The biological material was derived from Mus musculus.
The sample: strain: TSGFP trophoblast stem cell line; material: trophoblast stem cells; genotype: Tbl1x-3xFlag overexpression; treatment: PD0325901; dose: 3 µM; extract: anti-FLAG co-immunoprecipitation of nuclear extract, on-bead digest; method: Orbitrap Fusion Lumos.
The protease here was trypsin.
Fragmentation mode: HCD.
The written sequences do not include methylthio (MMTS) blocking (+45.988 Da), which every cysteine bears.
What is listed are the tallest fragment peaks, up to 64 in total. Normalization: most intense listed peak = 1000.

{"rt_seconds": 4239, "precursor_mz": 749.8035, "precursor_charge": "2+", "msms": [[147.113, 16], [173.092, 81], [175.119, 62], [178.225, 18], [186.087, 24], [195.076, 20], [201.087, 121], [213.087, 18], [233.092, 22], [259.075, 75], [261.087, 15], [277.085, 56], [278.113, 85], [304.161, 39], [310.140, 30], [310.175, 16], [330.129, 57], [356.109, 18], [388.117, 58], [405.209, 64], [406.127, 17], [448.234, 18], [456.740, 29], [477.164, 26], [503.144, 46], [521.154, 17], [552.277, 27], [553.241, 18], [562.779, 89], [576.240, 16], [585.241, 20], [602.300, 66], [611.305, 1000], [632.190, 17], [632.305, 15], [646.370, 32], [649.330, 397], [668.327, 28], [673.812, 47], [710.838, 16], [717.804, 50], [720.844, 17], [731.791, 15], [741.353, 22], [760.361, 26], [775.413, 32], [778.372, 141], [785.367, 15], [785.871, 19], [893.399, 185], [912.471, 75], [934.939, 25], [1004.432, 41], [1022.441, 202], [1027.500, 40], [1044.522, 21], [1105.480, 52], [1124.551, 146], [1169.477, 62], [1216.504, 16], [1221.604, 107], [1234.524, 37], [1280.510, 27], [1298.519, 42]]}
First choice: AEEM[Oxidation]EDEPFTER (0.99)
Monoisotopic mass: 1497.5930 Da
Precursor mass error: -0.3 ppm
Backbone bonds with an ion: 10 of 11
Protein match: Thyroid hormone receptor-associated protein 3 (Thrap3, Q569Z6)
Measured neutral mass: 1497.592 Da
Order not shown by the fragments: A1-E2
Peak annotations: 649.330 is y5; 1022.441 is y8; 893.399 is y7; 778.372 is y6; 201.087 is b2; 173.092 is a2; 405.209 is y3; 1169.477 is y9; 175.119 is y1; 388.117 is int EEM[Oxidation]-H2O; 330.129 is b3; 1105.480 is y9-CH4SO; 717.804 is prec-CH4SO++; 1298.519 is y10; 1004.432 is y8-H2O; 304.161 is y2; 1234.524 is y10-CH4SO; 552.277 is y4; 1280.510 is y10-H2O; 760.361 is y6-H2O; 477.164 is b4; 585.241 is y9++; 553.241 is y9-CH4SO++; 406.127 is int EEM[Oxidation]; 521.154 is int EM[Oxidation]ED; 576.240 is y9-H2O++; 632.305 is y5-NH3
Looks chimeric with: YNPPDHEVVAMAR [z=2] - 278.113 is b2; 448.234 is y4; 646.370 is y6; 775.413 is y7; 912.471 is y8; 1027.500 is y9; 1124.551 is y10; 1221.604 is y11